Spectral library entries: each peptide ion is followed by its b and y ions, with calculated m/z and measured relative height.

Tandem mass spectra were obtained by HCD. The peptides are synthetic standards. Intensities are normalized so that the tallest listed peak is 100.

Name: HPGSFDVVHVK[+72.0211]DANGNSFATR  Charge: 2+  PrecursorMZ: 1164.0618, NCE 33
175.119 27 y1
235.119 100 b2
641.268 13 b6
740.336 18 b7
744.863 33 y13^2
752.369 14 y7
794.397 10 y14^2
839.405 40 b8
866.411 17 y8
901.445 10 y16^2
937.449 87 y9
976.464 11 b9
1018.495 22 y18^2
1047.006 37 y19^2
1052.476 38 y10
1095.532 52 y20^2
1252.592 76 y11
1351.660 69 y12
1488.719 86 y13
1587.787 44 y14
1686.856 18 y15

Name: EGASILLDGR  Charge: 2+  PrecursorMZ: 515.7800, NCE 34
175.119 10 y1
187.071 14 b2
232.140 63 y2
258.108 4 b3
345.140 3 b4
347.167 20 y3
460.251 45 y4
573.336 100 y5
686.420 25 y6
773.452 31 y7
844.489 8 y8
901.510 5 y9

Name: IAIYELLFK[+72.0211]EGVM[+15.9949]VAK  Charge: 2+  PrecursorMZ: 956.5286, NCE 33
147.113 28 y1
185.128 100 b2
218.150 36 y2
298.213 70 b3
317.218 25 y3
461.276 22 b4
464.254 62 y4
563.322 20 y5
590.318 90 b5
605.331 7 y10^2
620.344 64 y6
703.403 59 b6
749.386 58 y7
816.487 12 b7
949.502 70 y8
1096.571 97 y9
1209.655 61 y10
1322.739 34 y11
1451.781 13 y12
1614.845 11 y13

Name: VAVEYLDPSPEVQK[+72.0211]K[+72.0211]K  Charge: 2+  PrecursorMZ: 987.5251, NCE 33
147.113 2 y1
171.113 29 b2
270.181 16 b3
347.229 9 y2
399.224 16 b4
544.303 1 y8^2
547.345 17 y3
562.287 8 b5
592.830 3 y9^2
650.343 1 y10^2
675.404 13 y4
774.472 11 y5
790.398 3 b7
903.515 2 y6
974.483 1 b9
1000.567 34 y7
1087.599 9 y8
1184.652 100 y9
1299.679 27 y10
1412.763 10 y11
1575.826 5 y12
1704.869 2 y13

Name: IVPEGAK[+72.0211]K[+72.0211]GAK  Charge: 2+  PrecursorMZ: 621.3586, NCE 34
147.113 7 y1
213.160 9 b2
218.150 3 y2
275.171 6 y3
338.205 1 y5^2
466.756 1 y8^2
475.287 10 y4
515.282 100 y9^2
564.817 1 y10^2
675.404 9 y5
746.441 4 y6
803.462 57 y7
932.505 36 y8
1029.557 47 y9

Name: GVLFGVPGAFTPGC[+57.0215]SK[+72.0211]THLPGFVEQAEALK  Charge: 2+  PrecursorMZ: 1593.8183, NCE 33
147.113 8 y1
157.097 11 b2
260.197 5 y2
270.181 34 b3
331.234 16 y3
417.250 10 b4
460.277 7 y4
474.271 42 b5
531.314 15 y5
573.340 15 b6
659.372 14 y6
788.415 15 y7
887.483 5 y8
1071.038 14 y19^2
1150.580 5 b22^2
1188.626 100 y11
1200.115 5 b23^2
1301.710 15 y12
1328.665 5 b25^2
1438.769 11 y13
1539.817 6 y14
1826.965 5 y16

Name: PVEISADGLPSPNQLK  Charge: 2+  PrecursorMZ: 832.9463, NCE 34
147.113 25 y1
197.128 58 b2
260.197 5 y2
326.171 92 b3
388.255 6 y3
439.255 16 b4
502.298 6 y4
526.287 7 b5
599.351 49 y5
686.383 8 y6
783.436 100 y7
953.541 26 y9
1068.568 16 y10
1139.605 15 y11
1226.638 32 y12
1339.722 10 y13
1468.764 10 y14

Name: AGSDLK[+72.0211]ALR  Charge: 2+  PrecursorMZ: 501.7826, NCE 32
129.066 36 b2
175.119 61 y1
216.098 15 b3
280.182 3 y4^2
288.203 23 y2
322.666 3 b6^2
331.125 18 b4
336.724 15 y5^2
358.185 1 b7^2
359.240 82 y3
394.237 5 y6^2
437.753 7 y7^2
444.209 6 b5
559.356 100 y4
644.325 9 b6
672.440 54 y5
715.362 1 b7
787.467 40 y6
828.446 2 b8
874.499 26 y7
931.521 27 y8

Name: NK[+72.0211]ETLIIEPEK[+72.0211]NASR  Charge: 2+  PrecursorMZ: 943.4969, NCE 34
175.119 100 y1
315.166 93 b2
444.209 15 b3
545.257 33 b4
558.288 22 y9^2
873.442 73 y7
1002.485 31 y8
1115.569 71 y9
1228.653 44 y10
1341.737 18 y11
1442.785 24 y12
1571.828 21 y13

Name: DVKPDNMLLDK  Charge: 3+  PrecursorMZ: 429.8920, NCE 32
147.113 75 y1
215.103 13 b2
244.658 5 y4^2
262.140 88 y2
278.142 3 b5^2
310.178 2 y5^2
335.164 9 b6^2
343.198 1 b3
367.199 2 y6^2
375.224 100 y3
400.684 1 b7^2
488.308 80 y4
537.287 31 y9^2
555.277 17 b5
619.348 10 y5
669.320 41 b6
733.391 1 y6
800.361 17 b7
848.418 2 y7
945.471 7 y8